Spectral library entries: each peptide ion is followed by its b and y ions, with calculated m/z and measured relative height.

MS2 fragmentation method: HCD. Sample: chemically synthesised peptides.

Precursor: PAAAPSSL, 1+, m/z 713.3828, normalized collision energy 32
169.10 18 b2
219.13 8 y2
240.13 42 b3
306.17 6 y3
311.17 35 b4
403.22 100 y4
474.26 17 y5
582.29 4 b7

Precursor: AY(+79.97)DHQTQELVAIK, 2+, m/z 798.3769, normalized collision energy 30
147.11 99 y1
260.20 74 y2
331.23 96 y3
430.10 8 b3
430.30 29 y4
527.19 47 b8(2+)
543.39 11 y5
567.16 43 b4
583.73 90 b9(2+)
583.83 52 y10(2+)
633.26 29 b10(2+)
641.34 35 y11(2+)
668.78 21 b11(2+)
695.22 60 b5
762.86 10 y12(2+)
796.27 11 b6
800.49 18 y7
901.54 51 y8
1029.59 39 y9
1053.37 82 b8
1166.45 100 b9
1265.52 70 b10
1336.56 74 b11

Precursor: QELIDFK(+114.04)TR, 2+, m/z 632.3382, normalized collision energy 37
175.12 53 y1
258.11 19 b2
276.17 11 y2
371.19 12 b3
518.30 17 y3
665.37 73 y4
780.40 100 y5
893.48 52 y6
1006.57 45 y7
1135.61 6 y8

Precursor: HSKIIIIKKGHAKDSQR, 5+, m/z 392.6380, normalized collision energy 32
175.12 46 y1
177.10 8 b3(2+)
195.61 4 y3(2+)
225.10 100 b2
233.64 33 b4(2+)
281.15 16 y7(3+)
290.18 31 b5(2+)
300.15 11 y8(3+)
303.18 14 y2
317.17 15 y5(2+)
342.85 3 y9(3+)
346.73 7 b6(2+)
352.69 16 y6(2+)
353.19 47 b3
354.58 2 b9(3+)
385.55 25 y10(3+)
390.21 62 y3
419.27 2 b11(3+)
421.22 24 y7(2+)
423.25 48 y11(3+)
442.95 1 b12(3+)
449.73 40 y8(2+)
460.94 42 y12(3+)
466.28 13 b4
498.64 13 y13(3+)
505.24 40 y4
513.78 71 y9(2+)
577.82 83 y10(2+)
579.36 11 b5
633.33 16 y5
634.37 45 y11(2+)
690.91 9 y12(2+)
692.45 4 b6
704.37 22 y6
747.45 2 y13(2+)
841.43 5 y7
898.45 6 y8

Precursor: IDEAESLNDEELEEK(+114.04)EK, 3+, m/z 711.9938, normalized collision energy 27
147.11 16 y1
229.12 100 b2
276.16 17 y2
358.16 33 b3
388.69 1 y5(2+)
429.20 16 b4
445.23 10 y6(2+)
509.76 2 y7(2+)
518.29 34 y3
558.24 16 b5
574.28 2 y8(2+)
631.79 5 y9(2+)
645.27 13 b6
647.34 55 y4
688.81 17 y10(2+)
745.35 12 y11(2+)
758.36 16 b7
776.38 81 y5
788.87 28 y12(2+)
853.39 21 y13(2+)
872.40 5 b8
888.91 25 y14(2+)
889.46 65 y6
953.43 20 y15(2+)
987.43 9 b9
994.43 1 b16(2+)
1010.95 28 y16(2+)
1018.51 37 y7
1116.47 7 b10
1147.55 19 y8
1245.51 11 b11
1262.57 25 y9
1358.60 5 b12
1376.62 33 y10
1489.70 7 y11
1576.73 9 y12

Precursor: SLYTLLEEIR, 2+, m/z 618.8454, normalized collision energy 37
175.12 30 y1
201.12 49 b2
288.20 54 y2
364.19 9 b3
417.25 24 y3
465.23 5 b4
546.29 43 y4
659.37 99 y5
772.46 75 y6
873.50 100 y7
1036.57 81 y8

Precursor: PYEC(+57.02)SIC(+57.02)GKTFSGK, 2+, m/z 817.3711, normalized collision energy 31
147.11 23 y1
204.13 31 y2
261.12 98 b2
291.17 57 y3
390.17 81 b3
438.23 32 y4
539.28 41 y5
550.20 35 b4
622.79 29 y11(2+)
637.23 21 b5
667.38 10 y6
687.31 59 y12(2+)
724.40 63 y7
750.31 10 b6
768.84 78 y13(2+)
884.43 100 y8
910.34 7 b7
997.51 32 y9
1084.55 64 y10
1095.46 15 b9
1196.51 10 b10
1244.58 76 y11
1343.58 13 b11
1373.62 66 y12
1536.68 19 y13